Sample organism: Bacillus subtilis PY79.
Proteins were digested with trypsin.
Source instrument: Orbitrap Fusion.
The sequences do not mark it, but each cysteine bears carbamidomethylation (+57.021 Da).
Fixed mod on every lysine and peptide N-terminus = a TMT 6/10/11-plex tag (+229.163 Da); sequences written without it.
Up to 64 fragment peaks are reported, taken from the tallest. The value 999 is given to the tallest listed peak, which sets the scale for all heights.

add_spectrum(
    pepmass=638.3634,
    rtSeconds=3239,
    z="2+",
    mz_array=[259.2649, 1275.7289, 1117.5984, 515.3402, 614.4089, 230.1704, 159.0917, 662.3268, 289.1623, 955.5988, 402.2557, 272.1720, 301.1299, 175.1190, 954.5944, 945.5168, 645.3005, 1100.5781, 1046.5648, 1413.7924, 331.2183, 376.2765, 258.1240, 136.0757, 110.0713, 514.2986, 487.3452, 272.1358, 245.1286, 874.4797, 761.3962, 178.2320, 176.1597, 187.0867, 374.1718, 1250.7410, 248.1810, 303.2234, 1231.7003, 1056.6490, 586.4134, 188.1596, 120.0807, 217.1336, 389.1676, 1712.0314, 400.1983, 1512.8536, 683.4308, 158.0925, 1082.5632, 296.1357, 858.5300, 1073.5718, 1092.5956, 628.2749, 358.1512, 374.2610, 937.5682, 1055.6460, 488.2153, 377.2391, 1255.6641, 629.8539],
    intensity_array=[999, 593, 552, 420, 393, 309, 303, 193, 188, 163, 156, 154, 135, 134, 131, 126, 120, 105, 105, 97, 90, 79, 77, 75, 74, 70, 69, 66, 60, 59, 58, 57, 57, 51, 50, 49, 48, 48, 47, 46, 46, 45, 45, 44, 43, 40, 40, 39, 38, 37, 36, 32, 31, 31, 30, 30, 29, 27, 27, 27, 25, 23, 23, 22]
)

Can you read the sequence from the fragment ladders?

The precursor m/z of 638.3634 at charge 2+ translates to a neutral mass of 1274.712 Da.

With water plus a proton (19.018) as the starting point, the y ladder from the C-terminus reads:
y1 175.1190: +156.1012 = R
y2 289.1623: +114.0433 = N
y ion 662.3268: +373.1645 = a gap (residues unknown)
y ion 761.3962: +99.0694 = V
y ion 874.4797: +113.0835 = L/I
y ion 945.5168: +71.0371 = A
Delta (MH+ - last y): 330.20 = T with the terminal +229.16

Start at 1.007 (a proton) and follow the b series from the N-terminus:
b1 331.2183: +330.2110 = T with the terminal +229.16
b2 402.2557: +71.0374 = A
b3 515.3402: +113.0845 = L/I
b4 614.4089: +99.0687 = V
b6 858.5300: +244.1211 = a gap (could be F + P, or L/I + M, in either order)
Gap between the last b ion and the whole peptide (MH+, less water): 399.18 = a gap (residues unknown)

Between the cleavages of b 858.5300 and y 289.1623, by the precursor mass: 129.03 = E

Together the steps give TALV[244.1211 Da]ENR, with each open stretch written as its mass. Each L may be isoleucine.

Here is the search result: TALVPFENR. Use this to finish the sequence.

The gap of 244.1211 is PF, calculated 244.121.
Total: 1274.719 Da calculated, 1274.712 Da from the precursor.

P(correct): 90%
Fragment matches: 175.1190 [y1]; 289.1623 [y2]; 662.3268 [y5]; 761.3962 [y6]; 874.4797 [y7]; 945.5168 [y8]; 331.2183 [b1]; 402.2557 [b2]; 515.3402 [b3]; 614.4089 [b4]; 858.5300 [b6]; 158.0925 [y1-NH3]; 272.1358 [y2-NH3]; 400.1983 [y3-H2O]; 645.3005 [y5-NH3]; 303.2234 [a1]; 374.2610 [a2]; 487.3452 [a3]; 586.4134 [a4]; 629.8539 [precursor-NH3++]; 1275.7289 [precursor]; 374.1718 [int. PFE]; 488.2153 [int. PFEN]; 120.0807 [immonium F]; 230.1704 [intact tag]